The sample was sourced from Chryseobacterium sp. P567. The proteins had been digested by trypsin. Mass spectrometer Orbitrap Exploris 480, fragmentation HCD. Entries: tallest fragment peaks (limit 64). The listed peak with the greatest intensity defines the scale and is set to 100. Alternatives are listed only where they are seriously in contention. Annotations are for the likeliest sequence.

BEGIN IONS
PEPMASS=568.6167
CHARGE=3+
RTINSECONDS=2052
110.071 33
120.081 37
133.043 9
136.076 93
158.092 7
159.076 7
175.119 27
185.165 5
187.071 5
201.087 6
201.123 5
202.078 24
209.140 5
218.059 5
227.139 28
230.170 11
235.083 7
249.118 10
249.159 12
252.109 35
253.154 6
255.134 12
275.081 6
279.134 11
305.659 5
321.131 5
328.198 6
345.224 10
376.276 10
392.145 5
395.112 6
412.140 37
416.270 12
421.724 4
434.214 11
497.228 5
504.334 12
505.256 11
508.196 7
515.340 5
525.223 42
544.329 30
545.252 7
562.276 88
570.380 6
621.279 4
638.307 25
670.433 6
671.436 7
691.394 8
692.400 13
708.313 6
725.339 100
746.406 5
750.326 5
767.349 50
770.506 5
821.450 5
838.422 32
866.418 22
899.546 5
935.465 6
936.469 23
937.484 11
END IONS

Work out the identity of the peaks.
y6	725.339
imm(Y)	136.076
y5	562.276
b6	767.349
b4	525.223
b3	412.140
b2	252.109
imm(H)	110.071
y7	838.422
y1	175.119
b5	638.307
b7	866.418
y8	937.484
y4	505.256
y3	345.224
imm(C(cam))	133.043
y1-NH3	158.092
b2-NH3	235.083
b4-NH3	508.196
y5-NH3	545.252
y3-NH3	328.198
internal GC[+57.0215]G	275.081
b3-NH3	395.112
y6-NH3	708.313
internal GC[+57.0215]	218.059
b6-NH3	750.326
a4	497.228
b5-NH3	621.279

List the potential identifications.
NHC[+57.0215]IIEVLYGC[+57.0215]GLR, 0.99